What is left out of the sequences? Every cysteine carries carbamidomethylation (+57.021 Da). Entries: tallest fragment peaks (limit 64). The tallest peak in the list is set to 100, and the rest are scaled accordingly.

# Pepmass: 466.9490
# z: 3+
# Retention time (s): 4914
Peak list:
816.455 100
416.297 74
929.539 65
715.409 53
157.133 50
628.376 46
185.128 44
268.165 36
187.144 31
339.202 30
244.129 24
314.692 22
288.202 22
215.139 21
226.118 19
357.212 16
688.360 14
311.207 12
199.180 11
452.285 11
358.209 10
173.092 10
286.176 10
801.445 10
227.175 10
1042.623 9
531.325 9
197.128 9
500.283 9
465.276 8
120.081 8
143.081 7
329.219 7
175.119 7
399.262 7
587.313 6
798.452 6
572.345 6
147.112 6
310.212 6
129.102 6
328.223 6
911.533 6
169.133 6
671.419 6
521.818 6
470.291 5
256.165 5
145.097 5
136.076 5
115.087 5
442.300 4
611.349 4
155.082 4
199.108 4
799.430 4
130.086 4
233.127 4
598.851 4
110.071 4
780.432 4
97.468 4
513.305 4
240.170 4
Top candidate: IAATILTSPDLRK
Estimated probability: 0.99
Chemical formula: C62H111N17O19; Bonds covered: 10 of 12; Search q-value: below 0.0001; Protein match: Aspartate aminotransferase, mitochondrial (Got2, P05202); Residues: 326-338; Organism: Mus musculus; Measured neutral mass: 1397.825 Da
What each peak is: 147.112 = y1 | 416.297 = y3 | 531.325 = y4 | 628.376 = y5 | 314.692 = y5 2+ | 715.409 = y6 | 358.209 = y6 2+ | 816.455 = y7 | 929.539 = y8 | 465.276 = y8 2+ | 1042.623 = y9 | 521.818 = y9 2+ | 572.345 = y10 2+ | 185.128 = b2 | 256.165 = b3 | 357.212 = b4 | 129.102 = y1-H2O | 130.086 = y1-NH3 | 611.349 = y5-NH3 | 798.452 = y7-H2O | 799.430 = y7-NH3 | 911.533 = y8-H2O | 598.851 = y11-H2O 2+ | 339.202 = b4-H2O | 452.285 = b5-H2O | 157.133 = a2 | 329.219 = a4 | 115.087 = AA-CO internal | 143.081 = AA internal | 145.097 = AT-CO internal | 155.082 = AT-H2O internal | 173.092 = AT internal | 187.144 = TI-CO internal | 197.128 = TI-H2O internal | 199.180 = IL-CO internal | 215.139 = TI internal | 226.118 = AAT-H2O internal | 227.175 = IL internal | 244.129 = AAT internal | 268.165 = ATI-H2O internal | 286.176 = ATI internal | 310.212 = TIL-H2O internal | 328.223 = TIL internal | 399.262 = ATIL internal

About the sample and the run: The biological material was derived from Mus musculus. Sample details: genotype: wild type. Proteolytic enzyme: trypsin. Instrument used: Q Exactive Plus. Fragmentation used: HCD.